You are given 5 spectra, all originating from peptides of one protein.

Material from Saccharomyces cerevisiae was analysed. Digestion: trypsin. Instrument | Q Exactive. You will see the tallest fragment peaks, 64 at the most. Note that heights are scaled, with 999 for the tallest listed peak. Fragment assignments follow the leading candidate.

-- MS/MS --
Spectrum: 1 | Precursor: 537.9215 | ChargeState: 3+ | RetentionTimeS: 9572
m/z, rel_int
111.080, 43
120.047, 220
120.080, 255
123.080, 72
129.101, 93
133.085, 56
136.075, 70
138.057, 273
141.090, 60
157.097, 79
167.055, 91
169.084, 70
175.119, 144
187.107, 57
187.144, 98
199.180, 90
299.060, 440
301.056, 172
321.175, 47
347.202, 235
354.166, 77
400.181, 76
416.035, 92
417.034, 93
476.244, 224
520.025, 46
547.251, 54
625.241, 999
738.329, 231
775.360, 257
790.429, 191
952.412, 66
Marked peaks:
ion	m/z
y1 +R	175.119
y3 +TA	347.202
y4 +E	476.244
y5 +C(mmts)	625.241
y6 +L	738.329
y8 +DV	952.412
b4	400.181
b5 +F	547.251
b7 +ID	775.360
a2	157.097
imm(F)	120.080
Sequences that fit:
- SPSQFIDVLC(mmts)ETAR 0.99

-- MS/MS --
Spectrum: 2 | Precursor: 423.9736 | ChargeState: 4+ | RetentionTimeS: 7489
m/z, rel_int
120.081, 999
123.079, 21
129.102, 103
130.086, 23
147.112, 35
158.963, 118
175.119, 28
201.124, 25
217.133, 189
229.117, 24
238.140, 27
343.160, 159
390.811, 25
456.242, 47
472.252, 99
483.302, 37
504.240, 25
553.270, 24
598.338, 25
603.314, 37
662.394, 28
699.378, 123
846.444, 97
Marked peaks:
ion	m/z
y1 +K	147.112
y4 +AHK	483.302
y5 +D	598.338
y6 +T	699.378
y7 +F	846.444
y8++ +P	472.252
b2 +VE	229.117
b3 +N	343.160
b4 +L	456.242
b5 +F	603.314
y1-H2O	129.102
y1-NH3	130.086
a2	201.124
internal ENLF	504.240
imm(F)	120.081
Sequences that fit:
- VENLFFPFTDAHKK 0.99

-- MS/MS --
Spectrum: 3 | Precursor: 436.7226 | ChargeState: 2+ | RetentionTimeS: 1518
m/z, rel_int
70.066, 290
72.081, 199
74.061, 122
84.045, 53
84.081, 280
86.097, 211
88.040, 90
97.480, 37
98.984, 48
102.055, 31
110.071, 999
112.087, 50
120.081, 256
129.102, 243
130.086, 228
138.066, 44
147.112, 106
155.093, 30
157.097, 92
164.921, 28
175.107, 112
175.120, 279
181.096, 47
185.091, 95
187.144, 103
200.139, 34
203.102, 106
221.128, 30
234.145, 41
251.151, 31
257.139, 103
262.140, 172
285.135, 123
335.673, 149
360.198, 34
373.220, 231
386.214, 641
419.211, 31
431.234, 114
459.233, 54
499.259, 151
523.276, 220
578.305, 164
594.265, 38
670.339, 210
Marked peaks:
ion	m/z
y1 +R	175.120
y3 +PN	386.214
y4 +H	523.276
y4++	262.140
y5 +F	670.339
y5++	335.673
b2 +TT	203.102
b2-H2O	185.091
a1	74.061
a2	175.107
internal FH-CO	257.139
internal FH	285.135
imm(P)	70.066
imm(H)	110.071
imm(R-NH3)	112.087
imm(F)	120.081
Sequences that fit:
- TTFHPNR 0.95

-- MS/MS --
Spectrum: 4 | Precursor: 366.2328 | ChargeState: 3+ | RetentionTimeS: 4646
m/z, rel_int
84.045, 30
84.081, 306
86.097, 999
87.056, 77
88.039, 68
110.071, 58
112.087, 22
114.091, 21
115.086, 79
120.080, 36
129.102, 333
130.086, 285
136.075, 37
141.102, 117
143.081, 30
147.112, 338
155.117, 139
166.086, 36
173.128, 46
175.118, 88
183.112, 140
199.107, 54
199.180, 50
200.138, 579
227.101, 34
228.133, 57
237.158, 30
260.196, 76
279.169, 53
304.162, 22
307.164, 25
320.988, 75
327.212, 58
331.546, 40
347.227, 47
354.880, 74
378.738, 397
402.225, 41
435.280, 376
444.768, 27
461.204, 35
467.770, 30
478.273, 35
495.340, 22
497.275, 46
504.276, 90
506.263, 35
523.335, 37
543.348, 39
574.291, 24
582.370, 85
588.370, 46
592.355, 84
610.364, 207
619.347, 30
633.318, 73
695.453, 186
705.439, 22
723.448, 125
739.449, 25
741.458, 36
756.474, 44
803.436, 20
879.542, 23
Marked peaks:
ion	m/z
y1 +K	147.112
y2 +L	260.196
y3 +S	347.227
y5 +PV	543.348
y7 +GR	756.474
y7++	378.738
y8++ +L	435.280
b2 +NI	228.133
y1-H2O	129.102
y1-NH3	130.086
y7-NH3	739.449
a1	87.056
a2	200.138
internal LGR	327.212
imm(K-NH3)	84.081
imm(L/I)	86.097
imm(R-NH3)	112.087
Sequences that fit:
- NILGRPVSLK 0.99

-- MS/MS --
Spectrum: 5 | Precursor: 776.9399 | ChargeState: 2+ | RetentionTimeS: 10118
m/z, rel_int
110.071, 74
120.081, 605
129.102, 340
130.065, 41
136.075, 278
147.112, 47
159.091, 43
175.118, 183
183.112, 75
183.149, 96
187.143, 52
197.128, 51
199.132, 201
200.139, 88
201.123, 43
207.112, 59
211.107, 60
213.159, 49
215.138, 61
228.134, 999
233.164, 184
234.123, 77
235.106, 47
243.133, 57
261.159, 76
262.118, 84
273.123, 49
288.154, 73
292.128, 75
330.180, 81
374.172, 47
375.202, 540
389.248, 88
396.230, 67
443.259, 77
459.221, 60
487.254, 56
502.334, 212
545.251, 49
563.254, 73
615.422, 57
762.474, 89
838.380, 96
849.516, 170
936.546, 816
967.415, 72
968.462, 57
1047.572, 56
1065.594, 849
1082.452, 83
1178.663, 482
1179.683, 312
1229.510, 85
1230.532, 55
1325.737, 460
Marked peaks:
ion	m/z
y1 +R	175.118
y3 +LT	389.248
y4 +L	502.334
y5 +L	615.422
y6 +F	762.474
y7 +S	849.516
y8 +S	936.546
y9 +E	1065.594
y10 +L	1178.663
y11 +F	1325.737
b2 +IN	228.134
b3 +F	375.202
y9-H2O	1047.572
b2-NH3	211.107
a2	200.139
internal LT-CO	187.143
internal LT-H2O	197.128
internal SF-CO	207.112
internal LT	215.138
internal FL-CO	233.164
internal NF-CO	234.123
internal SF	235.106
internal LE	243.133
internal FL	261.159
internal NF	262.118
imm(F)	120.081
Sequences that fit:
- INFLESSFLLLTR 0.99

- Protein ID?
  E3 ubiquitin-protein ligase TOM1 (TOM1, Q03280).